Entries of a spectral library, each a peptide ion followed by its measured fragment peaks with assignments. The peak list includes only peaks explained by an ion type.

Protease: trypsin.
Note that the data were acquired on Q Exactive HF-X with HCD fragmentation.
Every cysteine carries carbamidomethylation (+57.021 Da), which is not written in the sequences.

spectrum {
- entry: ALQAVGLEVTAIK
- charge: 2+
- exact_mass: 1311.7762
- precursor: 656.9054
1. mz[101.073] = 553 [immonium Q]
2. mz[129.104] = 166 [y1-18]
3. mz[147.115] = 200 [y1]
4. mz[157.136] = 544 [a2]
5. mz[185.131] = 334 [b2]
6. mz[313.192] = 640 [b3]
7. mz[384.230] = 492 [b4]
8. mz[432.288] = 172 [y4]
9. mz[531.360] = 130 [y5]
10. mz[555.838] = 334 [y11-18^2]
11. mz[660.402] = 213 [y6]
12. mz[830.510] = 999 [y8]
13. mz[929.580] = 455 [y9]
14. mz[1000.618] = 467 [y10]
15. mz[1111.654] = 141 [y11-17]
}
Certainty: 99%

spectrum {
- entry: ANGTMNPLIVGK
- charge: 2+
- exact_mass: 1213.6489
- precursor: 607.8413
1. mz[104.055] = 151 [immonium M]
2. mz[129.104] = 999 [y1-18]
3. mz[130.088] = 167 [y1-17]
4. mz[147.115] = 439 [y1]
5. mz[158.095] = 116 [a2]
6. mz[169.063] = 289 [b2-17]
7. mz[183.152] = 121 [internal PL-28]
8. mz[186.090] = 468 [b2]
9. mz[204.137] = 856 [y2]
10. mz[211.147] = 178 [internal PL]
11. mz[243.113] = 159 [b3]
12. mz[303.207] = 833 [y3]
13. mz[324.233] = 182 [internal PLI]
14. mz[325.191] = 139 [internal NPL]
15. mz[326.150] = 130 [b4-18]
16. mz[327.134] = 136 [b4-17]
17. mz[416.293] = 294 [y4]
18. mz[438.278] = 135 [internal NPLI]
19. mz[626.433] = 836 [y6]
20. mz[740.478] = 466 [y7]
21. mz[871.520] = 459 [y8]
22. mz[972.570] = 121 [y9]
23. mz[1029.593] = 293 [y10]
}
Certainty: 99%

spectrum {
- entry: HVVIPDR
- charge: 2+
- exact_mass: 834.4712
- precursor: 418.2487
1. mz[110.073] = 931 [immonium H]
2. mz[175.122] = 999 [y1]
3. mz[209.143] = 896 [a2]
4. mz[237.138] = 548 [b2]
5. mz[272.139] = 311 [y2-18]
6. mz[370.177] = 169 [y3-17]
7. mz[387.206] = 154 [y3]
8. mz[500.287] = 160 [y4]
9. mz[599.361] = 933 [y5]
10. mz[698.429] = 399 [y6]
}
Certainty: 99%

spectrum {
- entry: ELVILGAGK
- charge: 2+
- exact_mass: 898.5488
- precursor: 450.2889
1. mz[102.057] = 74 [a1]
2. mz[129.104] = 300 [y1-18]
3. mz[130.088] = 100 [y1-17]
4. mz[147.115] = 220 [y1]
5. mz[185.167] = 885 [internal LV-28]
6. mz[186.126] = 78 [y2-18]
7. mz[204.137] = 283 [y2]
8. mz[213.163] = 282 [internal LV]
9. mz[215.142] = 816 [a2]
10. mz[225.127] = 112 [b2-18]
11. mz[243.137] = 367 [b2]
12. mz[275.175] = 146 [y3]
13. mz[324.196] = 224 [b3-18]
14. mz[332.197] = 859 [y4]
15. mz[342.208] = 84 [b3]
16. mz[437.281] = 109 [b4-18]
17. mz[445.283] = 999 [y5]
18. mz[558.369] = 729 [y6]
19. mz[657.438] = 560 [y7]
}
Certainty: 99%